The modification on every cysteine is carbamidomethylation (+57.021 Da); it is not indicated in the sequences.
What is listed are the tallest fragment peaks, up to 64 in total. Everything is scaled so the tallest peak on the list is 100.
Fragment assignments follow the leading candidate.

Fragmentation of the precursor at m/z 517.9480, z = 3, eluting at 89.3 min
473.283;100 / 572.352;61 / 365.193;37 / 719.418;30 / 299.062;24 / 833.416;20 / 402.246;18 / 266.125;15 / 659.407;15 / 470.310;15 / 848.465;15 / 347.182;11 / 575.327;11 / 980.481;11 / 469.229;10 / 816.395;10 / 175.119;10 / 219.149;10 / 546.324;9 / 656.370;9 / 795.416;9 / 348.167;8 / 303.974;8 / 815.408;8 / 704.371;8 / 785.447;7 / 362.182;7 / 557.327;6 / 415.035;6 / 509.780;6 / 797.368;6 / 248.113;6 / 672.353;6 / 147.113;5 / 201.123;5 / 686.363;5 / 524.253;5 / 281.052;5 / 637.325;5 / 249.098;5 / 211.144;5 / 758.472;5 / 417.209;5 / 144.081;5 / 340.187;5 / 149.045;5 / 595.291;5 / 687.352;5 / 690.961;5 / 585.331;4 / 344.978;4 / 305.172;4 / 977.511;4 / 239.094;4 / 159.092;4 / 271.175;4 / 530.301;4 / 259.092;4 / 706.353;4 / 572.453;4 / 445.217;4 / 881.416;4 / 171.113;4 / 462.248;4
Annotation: 175.119: y1 +R, 402.246: y3 +NL, 473.283: y4 +A, 572.352: y5 +V, 719.418: y6 +F, 848.465: y7 +E, 977.511: y8 +E, 266.125: b2 +QH, 365.193: b3 +V, 462.248: b4 +P, 575.327: b5 +L, 704.371: b6 +E, 833.416: b7 +E, 417.209: b7²⁺, 980.481: b8 +F, 271.175: y2-NH3, 248.113: b2-H2O, 249.098: b2-NH3, 347.182: b3-H2O, 348.167: b3-NH3, 445.217: b4-NH3, 686.363: b6-H2O, 687.352: b6-NH3, 815.408: b7-H2O, 816.395: b7-NH3, 171.113: int. VA, 211.144: int. PL, 259.092: int. EE, 340.187: int. PLE, 469.229: int. PLEE
Proposed peptides: {"QHVPLEEFVANLR": "very strong, 99%"}
Mods: none; Formula: C70H110N20O20; Calculated monoisotopic mass: 1550.8205 Da; Bonds covered: 10 of 12; Protein match: Isoamyl acetate-hydrolyzing esterase 1 homolog (IAH1, Q3SZ16); Location: 100-112; Taxon: Bos taurus; Precursor neutral mass: 1550.822 Da

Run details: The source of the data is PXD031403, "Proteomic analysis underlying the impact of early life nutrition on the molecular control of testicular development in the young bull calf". The specimen is from Bos taurus. Conditions of this sample: material: testes parenchyma. Cleaved with trypsin. Instrument used: Q Exactive. Fragmentation used: HCD.